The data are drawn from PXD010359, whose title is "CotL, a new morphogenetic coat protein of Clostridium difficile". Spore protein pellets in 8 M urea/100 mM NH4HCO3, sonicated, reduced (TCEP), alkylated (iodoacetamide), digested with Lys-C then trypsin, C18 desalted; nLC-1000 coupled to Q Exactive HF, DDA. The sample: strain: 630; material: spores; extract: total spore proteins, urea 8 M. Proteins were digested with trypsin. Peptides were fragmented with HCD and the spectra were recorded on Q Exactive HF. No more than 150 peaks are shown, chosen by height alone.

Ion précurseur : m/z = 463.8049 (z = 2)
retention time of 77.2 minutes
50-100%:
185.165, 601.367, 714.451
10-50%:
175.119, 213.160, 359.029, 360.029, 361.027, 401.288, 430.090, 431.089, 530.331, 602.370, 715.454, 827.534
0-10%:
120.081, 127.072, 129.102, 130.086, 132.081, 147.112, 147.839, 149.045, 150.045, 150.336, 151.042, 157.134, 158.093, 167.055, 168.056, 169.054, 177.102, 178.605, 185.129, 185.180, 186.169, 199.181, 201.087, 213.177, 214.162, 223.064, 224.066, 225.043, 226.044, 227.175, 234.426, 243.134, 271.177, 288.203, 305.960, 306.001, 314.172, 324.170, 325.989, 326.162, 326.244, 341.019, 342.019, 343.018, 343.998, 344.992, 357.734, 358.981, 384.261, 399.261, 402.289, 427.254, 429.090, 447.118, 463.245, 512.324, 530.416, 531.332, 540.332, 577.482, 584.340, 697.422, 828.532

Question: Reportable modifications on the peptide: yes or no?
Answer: Nope.

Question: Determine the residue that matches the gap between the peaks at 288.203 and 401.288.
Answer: The two peaks differ by 113.085; this matches leucine or isoleucine (L/I), residue mass 113.084.

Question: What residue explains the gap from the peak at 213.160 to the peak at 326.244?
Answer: gap=113.084; residue=leucine or isoleucine (L/I); residue mass=113.084

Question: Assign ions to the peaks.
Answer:
  157.134 internal IA-CO
  158.093 y1-NH3
  175.119 y1
  185.129 internal IA
  185.165 a2
  186.169 a2 M+1
  199.181 internal LI-CO
  201.087 internal AE
  213.160 b2
  214.162 b2 M+1
  227.175 internal LI
  243.134 internal EL
  271.177 y2-NH3
  288.203 y2
  314.172 internal IAE
  326.244 b3
  384.261 y3-NH3
  401.288 y3
  402.289 y3 M+1
  427.254 internal LIAE
  512.324 y4-H2O
  530.331 y4
  531.332 y4 M+1
  584.340 y5-NH3
  601.367 y5
  602.370 y5 M+1
  697.422 y6-NH3
  714.451 y6
  715.454 y6 M+1
  827.534 y7
  828.532 y7 M+1

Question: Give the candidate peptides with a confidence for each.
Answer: VLIAELIR
Reliability: near certain, 99%

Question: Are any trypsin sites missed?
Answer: No.